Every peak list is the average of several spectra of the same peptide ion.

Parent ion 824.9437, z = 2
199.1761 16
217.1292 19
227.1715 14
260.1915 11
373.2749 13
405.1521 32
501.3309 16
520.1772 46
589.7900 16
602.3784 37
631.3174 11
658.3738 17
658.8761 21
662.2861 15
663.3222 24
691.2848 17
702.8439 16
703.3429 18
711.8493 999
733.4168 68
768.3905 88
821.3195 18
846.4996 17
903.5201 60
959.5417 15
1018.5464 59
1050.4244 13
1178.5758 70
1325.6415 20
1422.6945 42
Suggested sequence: ILPFC(+57.02)DGIMTQLLK, almost certain
Matched intensity: 93%
Cleavages seen: 12 of 13
Order not shown by the fragments: L13-K14
Assignments: y12^2+ 711.85, y13^2+ 768.39, y10 1178.58, y6 733.42, y8 903.52, y9 1018.55, int(PFC(+57.02)D) 520.18, y12 1422.69, y5 602.38, int(PFC(+57.02)) 405.15, y11^2+ 663.32, y11 1325.64, y12-NH3^2+ 703.34, y7 846.50, y10^2+ 589.79, a2 199.18, y4 501.33, y12-H2O^2+ 702.84, b2 227.17, y3 373.27, b5 631.32, y2 260.19

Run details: Sample source (organism): Zea mays. How were the ions fragmented? By CID.